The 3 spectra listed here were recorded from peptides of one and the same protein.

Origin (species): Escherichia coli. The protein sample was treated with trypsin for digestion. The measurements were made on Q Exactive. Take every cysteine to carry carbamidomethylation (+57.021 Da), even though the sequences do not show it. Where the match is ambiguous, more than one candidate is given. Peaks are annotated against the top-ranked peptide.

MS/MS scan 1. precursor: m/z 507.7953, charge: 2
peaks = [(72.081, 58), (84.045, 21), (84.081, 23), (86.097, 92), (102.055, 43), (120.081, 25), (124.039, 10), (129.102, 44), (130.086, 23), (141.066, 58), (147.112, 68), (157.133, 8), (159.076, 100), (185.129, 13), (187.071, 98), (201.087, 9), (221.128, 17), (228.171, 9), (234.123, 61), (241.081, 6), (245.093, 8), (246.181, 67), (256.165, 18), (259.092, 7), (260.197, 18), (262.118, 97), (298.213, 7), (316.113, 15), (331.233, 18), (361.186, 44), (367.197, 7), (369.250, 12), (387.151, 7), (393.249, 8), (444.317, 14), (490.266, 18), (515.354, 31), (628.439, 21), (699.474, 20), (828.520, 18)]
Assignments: 84.045 [imm(E-H2O)], 84.081 [imm(K-NH3)], 86.097 [imm(L/I)], 102.055 [imm(E)], 129.102 [y1-H2O], 130.086 [y1-NH3], 147.112 [y1], 157.133 [AI-CO internal], 159.076 [a2], 185.129 [AI internal], 187.071 [b2], 201.087 [EA internal], 241.081 [EE-H2O internal], 256.165 [AIA internal], 259.092 [EE internal], 260.197 [y2], 298.213 [IAL internal], 316.113 [b3], 331.233 [y3], 369.250 [AIAL internal], 387.151 [b4], 444.317 [y4], 515.354 [y5], 628.439 [y6], 699.474 [y7], 828.520 [y8]
ID: GEEAIALALK - firm

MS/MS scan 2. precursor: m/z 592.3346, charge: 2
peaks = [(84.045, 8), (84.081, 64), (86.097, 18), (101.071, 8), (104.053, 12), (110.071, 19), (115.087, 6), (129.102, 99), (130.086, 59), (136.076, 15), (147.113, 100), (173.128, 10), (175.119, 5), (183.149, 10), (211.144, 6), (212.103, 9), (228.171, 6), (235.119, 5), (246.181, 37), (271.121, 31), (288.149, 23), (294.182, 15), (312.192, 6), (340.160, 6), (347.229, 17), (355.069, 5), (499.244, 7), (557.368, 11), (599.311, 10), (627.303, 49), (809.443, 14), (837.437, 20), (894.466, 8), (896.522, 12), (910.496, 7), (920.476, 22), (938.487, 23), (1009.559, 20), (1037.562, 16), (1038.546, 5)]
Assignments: 84.045 [imm(Q-NH3)], 84.081 [imm(K-NH3)], 86.097 [imm(L/I)], 101.071 [imm(Q)], 104.053 [imm(M)], 129.102 [y1-H2O], 130.086 [y1-NH3], 147.113 [y1], 183.149 [PL-CO internal], 211.144 [PL internal], 212.103 [PN internal], 228.171 [y2-H2O], 246.181 [y2], 271.121 [b2-NH3], 288.149 [b2], 294.182 [PLT-H2O internal], 312.192 [PLT internal], 340.160 [PNQ internal], 347.229 [y3], 499.244 [b4], 557.368 [y5], 599.311 [a5], 627.303 [b5], 809.443 [a7], 837.437 [b7], 896.522 [y8], 910.496 [a8], 920.476 [b8-H2O], 938.487 [b8], 1009.559 [a9], 1037.562 [b9]
ID: MRPNQPLTVK - firm

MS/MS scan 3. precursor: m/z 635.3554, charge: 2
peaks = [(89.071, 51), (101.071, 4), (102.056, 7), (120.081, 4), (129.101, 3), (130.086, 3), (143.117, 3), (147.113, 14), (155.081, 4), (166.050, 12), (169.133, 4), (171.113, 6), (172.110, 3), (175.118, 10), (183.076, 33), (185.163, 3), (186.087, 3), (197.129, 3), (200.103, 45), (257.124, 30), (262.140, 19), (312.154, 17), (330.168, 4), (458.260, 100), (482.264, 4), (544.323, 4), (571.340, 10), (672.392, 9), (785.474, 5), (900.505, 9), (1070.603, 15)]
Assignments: 101.071 [imm(Q)], 129.101 [y1-H2O], 130.086 [y1-NH3], 143.117 [GL-CO internal], 147.113 [y1], 169.133 [PV-CO internal], 171.113 [GL internal], 172.110 [a2], 183.076 [b2-NH3], 186.087 [QG internal], 197.129 [PV internal], 200.103 [b2], 257.124 [b3], 262.140 [y2], 312.154 [PVD internal], 330.168 [DLT internal], 458.260 [y4], 571.340 [y5], 672.392 [y6], 785.474 [y7], 900.505 [y8], 1070.603 [y10]
ID: AQGLDLTIPVDK - firm

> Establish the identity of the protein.
Alpha-2-macroglobulin (yfhM, P76578).